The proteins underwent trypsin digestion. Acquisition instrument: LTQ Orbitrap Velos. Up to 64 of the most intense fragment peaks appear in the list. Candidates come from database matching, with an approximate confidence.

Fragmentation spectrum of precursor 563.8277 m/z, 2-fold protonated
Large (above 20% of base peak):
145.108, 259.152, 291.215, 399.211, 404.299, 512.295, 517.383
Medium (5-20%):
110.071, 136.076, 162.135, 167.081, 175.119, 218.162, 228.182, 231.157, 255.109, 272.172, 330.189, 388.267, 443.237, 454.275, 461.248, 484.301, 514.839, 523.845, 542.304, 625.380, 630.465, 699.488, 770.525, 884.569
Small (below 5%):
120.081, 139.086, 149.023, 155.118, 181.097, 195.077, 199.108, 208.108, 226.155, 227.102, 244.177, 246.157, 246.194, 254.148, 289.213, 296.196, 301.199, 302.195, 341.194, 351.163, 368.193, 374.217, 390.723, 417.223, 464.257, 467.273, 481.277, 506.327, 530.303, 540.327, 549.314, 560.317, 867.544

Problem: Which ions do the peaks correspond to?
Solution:
291.215	y1+ +K(itraq4)
404.299	y2+ +L
517.383	y3+ +L
630.465	y4+ +I
259.152	b1+ +(itraq4)-N
330.189	b2+ +A
699.488	y5-H3PO4+
390.723	y5-NH3++
770.525	y6-H3PO4+
399.211	b3-H3PO4+
512.295	b4-H3PO4+
625.380	b5-H3PO4+
231.157	a1+
302.195	a2+
514.839	prec-H3PO4++
145.108	intact tag

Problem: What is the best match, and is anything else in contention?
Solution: (itraq4)-NAS(ph)ILLK(itraq4) (prob. 99%)

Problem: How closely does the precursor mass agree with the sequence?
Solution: The error is +0.5 ppm, given a calculated m/z of 563.8274.

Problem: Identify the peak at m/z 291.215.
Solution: m/z 291.215 = y1+; the last residue (K), charge 1+.

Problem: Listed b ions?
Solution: b1 and b2.

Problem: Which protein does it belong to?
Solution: Ankyrin repeat and KH domain-containing protein 1 (ANKHD1, Q8IWZ3), residues 1427 to 1433.